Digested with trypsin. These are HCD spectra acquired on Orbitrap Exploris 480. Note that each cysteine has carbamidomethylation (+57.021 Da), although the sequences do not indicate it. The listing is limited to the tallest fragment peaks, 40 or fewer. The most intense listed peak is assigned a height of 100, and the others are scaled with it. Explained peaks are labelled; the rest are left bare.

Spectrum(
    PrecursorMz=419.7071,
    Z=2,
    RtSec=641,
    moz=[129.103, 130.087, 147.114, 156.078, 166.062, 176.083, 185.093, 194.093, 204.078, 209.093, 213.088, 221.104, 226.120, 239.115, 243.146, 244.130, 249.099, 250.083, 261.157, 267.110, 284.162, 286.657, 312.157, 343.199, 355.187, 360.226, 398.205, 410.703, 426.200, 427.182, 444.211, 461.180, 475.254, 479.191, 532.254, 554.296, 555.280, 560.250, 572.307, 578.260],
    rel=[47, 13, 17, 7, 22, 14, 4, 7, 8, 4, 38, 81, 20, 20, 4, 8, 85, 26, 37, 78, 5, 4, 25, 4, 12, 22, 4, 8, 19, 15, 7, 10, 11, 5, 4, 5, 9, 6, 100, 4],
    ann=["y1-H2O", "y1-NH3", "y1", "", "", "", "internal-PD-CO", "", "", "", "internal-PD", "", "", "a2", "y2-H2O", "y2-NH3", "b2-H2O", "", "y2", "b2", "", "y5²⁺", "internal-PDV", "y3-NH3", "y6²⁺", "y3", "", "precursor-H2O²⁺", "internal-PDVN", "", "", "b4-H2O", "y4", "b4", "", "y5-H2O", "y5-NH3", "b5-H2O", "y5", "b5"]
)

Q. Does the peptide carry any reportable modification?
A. No modification to report.

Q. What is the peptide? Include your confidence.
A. EHPDVNK, confident, 99%

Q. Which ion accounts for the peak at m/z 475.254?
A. m/z 475.254 is assigned as y4, that is, the last 4 residues (DVNK), charge 1+.